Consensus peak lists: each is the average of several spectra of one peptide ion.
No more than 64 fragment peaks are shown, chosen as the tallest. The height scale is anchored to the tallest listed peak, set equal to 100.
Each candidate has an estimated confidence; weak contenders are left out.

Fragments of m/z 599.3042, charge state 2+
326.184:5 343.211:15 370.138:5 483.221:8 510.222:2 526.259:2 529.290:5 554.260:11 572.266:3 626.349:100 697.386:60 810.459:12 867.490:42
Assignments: 343.211: y3 | 529.290: y4 | 626.349: y5 | 697.386: y6 | 810.459: y7 | 867.490: y8 | 572.266: b7 | 326.184: y3-NH3 | 370.138: b5-H2O | 483.221: b6-H2O | 554.260: b7-H2O
Best match: DGGTGLAPWPAR
Estimated confidence: 99%
PTMs: none | Share of listed intensity explained: 98% | Bonds covered: 6 of 11

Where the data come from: The sample was prepared from Zea mays. Note that fragmentation was by CID.